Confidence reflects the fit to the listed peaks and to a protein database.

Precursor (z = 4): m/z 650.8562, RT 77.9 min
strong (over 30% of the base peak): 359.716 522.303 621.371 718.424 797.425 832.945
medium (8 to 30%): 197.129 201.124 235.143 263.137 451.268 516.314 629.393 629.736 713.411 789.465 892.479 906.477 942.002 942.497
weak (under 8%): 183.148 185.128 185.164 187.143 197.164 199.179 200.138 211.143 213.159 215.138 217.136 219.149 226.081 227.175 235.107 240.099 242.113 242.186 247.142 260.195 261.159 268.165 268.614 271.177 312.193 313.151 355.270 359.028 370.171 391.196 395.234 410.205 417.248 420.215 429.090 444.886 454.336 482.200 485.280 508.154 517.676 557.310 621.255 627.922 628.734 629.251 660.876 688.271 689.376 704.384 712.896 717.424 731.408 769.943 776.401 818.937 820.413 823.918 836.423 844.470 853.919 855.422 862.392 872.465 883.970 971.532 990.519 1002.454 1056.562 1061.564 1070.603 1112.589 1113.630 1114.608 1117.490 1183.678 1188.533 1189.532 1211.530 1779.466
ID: KIIVDSSEVVIHSADAFAPVAYLR (99%)
Monoisotopic mass: 2599.4010 Da | Precursor mass error: -2.0 ppm | Share of listed intensity explained: 62% | Cleavages seen: 16 of 23 | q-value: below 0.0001 | From protein: Diphthine--ammonia ligase (DPH6, Q7L8W6) | Species: Homo sapiens | Measured neutral mass: 2599.396 Da
Fragment assignments:
int IV-CO: 185.164
int PV: 197.129
int II-CO: 199.179
int IV: 213.159
int II: 227.175
int AY: 235.107
b2: 242.186
int APV: 268.165
y2-NH3: 271.177
b3: 355.270
y6^2: 359.716
y7^2: 395.234
y3: 451.268
b4: 454.336
y4: 522.303
y5: 621.371
b12^2: 660.876
b13^2: 704.384
y6: 718.424
b14-NH3^2: 731.408
y7: 789.465
b15^2: 797.425
b16^2: 832.945
a8: 844.470
b8: 872.465
b17^2: 906.477
b18^2: 942.002
b18^2 iso1: 942.497
b9: 971.532
b19^2: 990.519
b10: 1070.603
b11: 1183.678

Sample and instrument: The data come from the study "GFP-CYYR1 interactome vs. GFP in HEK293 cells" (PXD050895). Biological source: Homo sapiens. The protease here was trypsin. MS instrument: Q Exactive HF-X | fragmentation: HCD.